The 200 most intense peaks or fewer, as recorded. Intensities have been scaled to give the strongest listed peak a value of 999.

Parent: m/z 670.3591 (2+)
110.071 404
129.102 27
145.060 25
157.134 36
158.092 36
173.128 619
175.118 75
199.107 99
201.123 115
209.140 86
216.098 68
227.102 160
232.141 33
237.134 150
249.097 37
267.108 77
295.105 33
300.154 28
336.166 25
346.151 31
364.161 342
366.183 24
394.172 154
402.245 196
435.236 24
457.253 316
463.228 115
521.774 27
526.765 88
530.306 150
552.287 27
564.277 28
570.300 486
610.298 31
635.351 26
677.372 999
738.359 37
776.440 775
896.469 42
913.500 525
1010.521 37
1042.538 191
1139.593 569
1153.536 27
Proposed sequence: SLPEHVFQGLGR
Match confidence: 0.99
Other possibilities: none
Molecular formula: C60H94N18O17 | Precursor mass error: -0.6 ppm | Share of listed intensity explained: 91% | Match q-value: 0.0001 | Measured neutral mass: 1338.704 Da
What each peak is:
110.071,immonium H
158.092,y1-NH3
173.128,a2
175.118,y1
199.107,int. PE-CO
201.123,b2
209.140,int. HV-CO
227.102,int. PE
232.141,y2
237.134,int. HV
249.097,int. EH-H2O
267.108,int. EH
346.151,int. PEH-H2O
364.161,int. PEH
402.245,y4
457.253,y8++
463.228,int. PEHV
521.774,y9++
530.306,y5
564.277,b5
570.300,y10++
610.298,int. PEHVF
677.372,y6
738.359,int. PEHVFQ
776.440,y7
896.469,y8-NH3
913.500,y8
1042.538,y9
1139.593,y10

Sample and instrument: The digest was prepared with trypsin. MS instrument: Q Exactive Plus.